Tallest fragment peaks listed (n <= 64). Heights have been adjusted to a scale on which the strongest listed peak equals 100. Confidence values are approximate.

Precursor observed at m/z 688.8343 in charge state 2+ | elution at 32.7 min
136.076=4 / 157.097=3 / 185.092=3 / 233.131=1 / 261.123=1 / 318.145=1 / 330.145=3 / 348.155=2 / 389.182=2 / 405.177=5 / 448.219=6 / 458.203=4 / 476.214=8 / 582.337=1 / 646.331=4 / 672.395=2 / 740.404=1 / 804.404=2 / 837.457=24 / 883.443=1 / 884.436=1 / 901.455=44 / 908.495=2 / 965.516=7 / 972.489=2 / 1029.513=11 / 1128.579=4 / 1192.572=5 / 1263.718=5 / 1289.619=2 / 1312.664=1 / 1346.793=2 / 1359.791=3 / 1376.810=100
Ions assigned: y5 at 646.331; y7 at 804.404; y8 at 901.455; y9 at 972.489; y10 at 1029.513; y11 at 1192.572; y12 at 1289.619; b2 at 185.092; b3 at 348.155; b4 at 405.177; b5 at 476.214; y5-64 at 582.337; y7-64 at 740.404; y8-64 at 837.457; y8-18 at 883.443; y8-17 at 884.436; y9-64 at 908.495; y10-64 at 965.516; y11-64 at 1128.579; b3-18 at 330.145; b5-18 at 458.203; a2 at 157.097; a5 at 448.219; PYG internal at 318.145; PYGA internal at 389.182; Y immonium at 136.076
Call: SPYGAPGTPRM(ox)NL 99%
Modified residues: oxidation on M11; Theoretical neutral mass: 1375.6554 Da; Intensity explained: 57%; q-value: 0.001; Source protein: Telomere-associated protein RIF1 (RIF1, Q5UIP0); Position in protein: 402-414; Precursor neutral mass: 1375.654 Da

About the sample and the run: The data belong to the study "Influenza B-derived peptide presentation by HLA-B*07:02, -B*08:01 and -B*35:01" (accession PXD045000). The sample derives from Homo sapiens. Sample conditions: strain: C1R.B*07:02; material: B-lymphoblastoid cells; genotype: transfected with HLA-B*07:02; treatment: uninfected; extract: HLA class I peptides immunopurified with W6/32 antibody; fraction: pool 6. No protease digestion was performed before the peptides were measured. The instrument in this experiment was Q Exactive.